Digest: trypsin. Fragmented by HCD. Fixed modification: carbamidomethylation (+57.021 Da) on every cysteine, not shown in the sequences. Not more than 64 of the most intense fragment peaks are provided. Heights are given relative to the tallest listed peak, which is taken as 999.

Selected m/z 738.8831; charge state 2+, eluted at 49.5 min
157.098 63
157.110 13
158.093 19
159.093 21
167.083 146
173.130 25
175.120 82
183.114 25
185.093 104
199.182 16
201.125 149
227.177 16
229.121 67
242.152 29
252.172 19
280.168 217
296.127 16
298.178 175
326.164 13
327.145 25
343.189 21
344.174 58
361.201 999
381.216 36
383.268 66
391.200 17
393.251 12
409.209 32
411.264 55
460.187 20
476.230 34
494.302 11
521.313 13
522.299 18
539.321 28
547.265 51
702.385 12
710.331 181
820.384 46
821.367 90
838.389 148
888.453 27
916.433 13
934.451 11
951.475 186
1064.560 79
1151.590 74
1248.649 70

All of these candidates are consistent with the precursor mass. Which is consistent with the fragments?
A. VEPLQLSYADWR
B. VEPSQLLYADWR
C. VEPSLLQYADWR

The answer is VEPSLLQYADWR, option C.

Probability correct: 0.99
Ions assigned:
- 157.098: int. PS-CO
- 157.110: y(1)-H2O+
- 158.093: y(1)-NH3+
- 159.093: imm W
- 167.083: int. PS-H2O
- 175.120: y(1)+
- 185.093: int. PS
- 199.182: int. LL-CO
- 201.125: a(2)+
- 227.177: int. LL
- 229.121: b(2)+
- 242.152: int. LQ
- 298.178: a(3)+
- 343.189: y(2)-H2O+
- 344.174: y(2)-NH3+
- 361.201: y(2)+
- 411.264: int. PSLL
- 476.230: y(3)+
- 539.321: int. PSLLQ
- 547.265: y(4)+
- 702.385: int. PSLLQY
- 710.331: y(5)+
- 820.384: y(6)-H2O+
- 821.367: y(6)-NH3+
- 838.389: y(6)+
- 934.451: y(7)-NH3+
- 951.475: y(7)+
- 1064.560: y(8)+
- 1151.590: y(9)+
- 1248.649: y(10)+